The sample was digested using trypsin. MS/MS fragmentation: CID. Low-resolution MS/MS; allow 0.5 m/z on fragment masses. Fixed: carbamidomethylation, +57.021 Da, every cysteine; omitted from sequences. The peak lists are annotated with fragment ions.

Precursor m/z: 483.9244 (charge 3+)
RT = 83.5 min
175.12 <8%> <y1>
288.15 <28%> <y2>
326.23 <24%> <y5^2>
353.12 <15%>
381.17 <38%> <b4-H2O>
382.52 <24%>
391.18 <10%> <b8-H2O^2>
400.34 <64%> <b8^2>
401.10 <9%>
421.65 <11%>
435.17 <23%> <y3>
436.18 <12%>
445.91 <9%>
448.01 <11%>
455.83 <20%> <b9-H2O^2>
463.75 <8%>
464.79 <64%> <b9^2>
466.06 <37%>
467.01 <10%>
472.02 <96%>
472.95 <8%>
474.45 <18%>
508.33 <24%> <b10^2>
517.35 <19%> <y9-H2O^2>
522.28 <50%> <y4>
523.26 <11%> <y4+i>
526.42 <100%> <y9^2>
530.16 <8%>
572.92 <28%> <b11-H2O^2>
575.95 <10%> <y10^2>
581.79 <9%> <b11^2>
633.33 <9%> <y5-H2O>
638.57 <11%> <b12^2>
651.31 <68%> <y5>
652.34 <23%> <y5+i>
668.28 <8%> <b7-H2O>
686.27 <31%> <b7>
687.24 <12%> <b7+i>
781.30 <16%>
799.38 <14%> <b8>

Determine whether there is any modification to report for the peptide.
No, none.

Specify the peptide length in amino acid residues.
13 residues.

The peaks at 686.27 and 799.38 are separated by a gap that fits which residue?
Gap: 113.11 | Match: leucine or isoleucine (L/I) | Residue mass: 113.08

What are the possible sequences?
{"EGLVSEAIESFIR": 0.99}

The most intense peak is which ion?
Peak m/z 526.42 -> y9^2: the last 9 residues (SEAIESFIR), charge 2+.